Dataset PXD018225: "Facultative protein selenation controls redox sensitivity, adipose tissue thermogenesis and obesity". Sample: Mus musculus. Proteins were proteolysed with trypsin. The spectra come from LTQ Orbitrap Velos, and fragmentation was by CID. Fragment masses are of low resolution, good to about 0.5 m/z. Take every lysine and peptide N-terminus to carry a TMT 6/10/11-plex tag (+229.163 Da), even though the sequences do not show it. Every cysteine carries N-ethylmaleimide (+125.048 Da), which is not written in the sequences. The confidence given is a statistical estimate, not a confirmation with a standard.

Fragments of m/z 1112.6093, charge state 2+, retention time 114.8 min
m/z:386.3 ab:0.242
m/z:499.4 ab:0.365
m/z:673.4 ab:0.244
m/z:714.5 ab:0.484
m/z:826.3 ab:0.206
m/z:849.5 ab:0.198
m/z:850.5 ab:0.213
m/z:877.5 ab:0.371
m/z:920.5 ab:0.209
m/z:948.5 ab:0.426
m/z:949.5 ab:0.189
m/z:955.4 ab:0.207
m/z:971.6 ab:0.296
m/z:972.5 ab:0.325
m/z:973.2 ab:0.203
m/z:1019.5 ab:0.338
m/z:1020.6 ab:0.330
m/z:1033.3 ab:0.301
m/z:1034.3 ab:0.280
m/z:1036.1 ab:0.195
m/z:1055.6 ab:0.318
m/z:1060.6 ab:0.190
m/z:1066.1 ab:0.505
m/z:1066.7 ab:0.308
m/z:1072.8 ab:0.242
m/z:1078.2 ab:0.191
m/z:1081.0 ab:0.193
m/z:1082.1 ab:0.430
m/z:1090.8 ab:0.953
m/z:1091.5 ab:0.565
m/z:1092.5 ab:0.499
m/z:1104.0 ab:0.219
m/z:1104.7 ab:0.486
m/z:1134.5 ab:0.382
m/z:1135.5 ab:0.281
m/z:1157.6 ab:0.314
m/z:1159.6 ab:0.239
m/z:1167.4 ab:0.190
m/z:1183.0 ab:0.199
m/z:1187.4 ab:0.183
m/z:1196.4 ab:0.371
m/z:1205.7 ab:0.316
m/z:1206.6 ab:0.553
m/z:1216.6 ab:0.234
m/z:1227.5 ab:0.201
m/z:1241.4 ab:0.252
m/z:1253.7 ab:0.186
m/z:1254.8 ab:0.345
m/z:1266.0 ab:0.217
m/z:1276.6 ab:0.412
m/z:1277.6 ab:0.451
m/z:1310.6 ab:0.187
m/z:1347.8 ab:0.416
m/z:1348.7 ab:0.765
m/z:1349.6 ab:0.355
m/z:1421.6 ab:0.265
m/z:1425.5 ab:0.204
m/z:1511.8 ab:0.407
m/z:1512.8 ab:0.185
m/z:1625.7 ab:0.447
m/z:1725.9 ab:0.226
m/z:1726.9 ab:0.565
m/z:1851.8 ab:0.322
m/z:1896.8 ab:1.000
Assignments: y8+ 971.6, y9+ +Y 1134.5, y10+ +A 1205.7, y11+ +A 1276.6, y12+ +A 1347.8, y15+ +TNY 1725.9, b2+ +VG 386.3, b3+ +L 499.4, b5+ +TN 714.5, b6+ +Y 877.5, b7+ +A 948.5, b8+ +A 1019.5, b9+ +A 1090.8, b10+ +Y 1253.7, b9-H2O+ 1072.8, a6+ 849.5, a7+ 920.5, b7+ M+1 949.5, y9+ M+1 1135.5
Rank 1: VGLTNYAAAYCTGLLLAR (probable, 90%)
PTMs: only the fixed ones
Molecular formula: C98[13C]4H163N24[15N]O28S
Calculated monoisotopic mass: 2223.1925 Da
Precursor error: +5.2 ppm
Share of listed intensity explained: 31%
Backbone bonds with an ion: 8 of 17
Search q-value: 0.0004
Protein match: Large ribosomal subunit protein uL18 (Rpl5, P47962)
Residues whose order the peaks leave open: V1-G2, T4-N5, C11-R18